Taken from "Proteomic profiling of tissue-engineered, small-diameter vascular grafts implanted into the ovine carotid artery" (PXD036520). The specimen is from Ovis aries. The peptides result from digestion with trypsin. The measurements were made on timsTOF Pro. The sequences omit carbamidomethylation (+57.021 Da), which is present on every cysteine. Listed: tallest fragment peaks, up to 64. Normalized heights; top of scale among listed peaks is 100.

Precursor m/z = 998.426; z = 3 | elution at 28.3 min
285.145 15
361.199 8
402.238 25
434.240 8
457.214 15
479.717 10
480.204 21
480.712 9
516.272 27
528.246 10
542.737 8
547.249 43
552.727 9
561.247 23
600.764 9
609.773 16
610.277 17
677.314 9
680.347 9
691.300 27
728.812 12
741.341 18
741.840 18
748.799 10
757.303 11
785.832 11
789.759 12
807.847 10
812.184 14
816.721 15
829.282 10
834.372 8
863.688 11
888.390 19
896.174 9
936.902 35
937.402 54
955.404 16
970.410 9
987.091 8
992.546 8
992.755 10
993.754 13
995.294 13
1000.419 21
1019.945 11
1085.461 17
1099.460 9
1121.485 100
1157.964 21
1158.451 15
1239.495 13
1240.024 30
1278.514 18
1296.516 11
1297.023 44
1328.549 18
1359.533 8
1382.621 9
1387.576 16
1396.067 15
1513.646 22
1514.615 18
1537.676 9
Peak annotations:
b10	1121.485
y16²⁺+i	937.402
y16²⁺	936.902
y5	516.272
b12²⁺	691.300
y4	402.238
b10²⁺	561.247
b20²⁺	1157.964
y11	1328.549
b11²⁺+i	610.277
b17²⁺	955.404
b11²⁺	609.773
b21²⁺	1239.495
b22²⁺	1296.516
y13²⁺	757.303
b9²⁺	479.717
p-NH3³⁺	992.755
y13-NH3²⁺	748.799
b10-NH3²⁺	552.727
y8	970.410
b14	1537.676
b11-H2O²⁺	600.764
y9²⁺	542.737
Possible peptides:
#1 NRGIDSEDAYPYVGQDENCMYNPTGK: 90%
Modifications: only the fixed ones
Formula: C125H185N35O47S2
Calculated monoisotopic mass: 2992.2604 Da
Cleavages seen: 12 of 25
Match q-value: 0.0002
Neutral mass: 2992.256 Da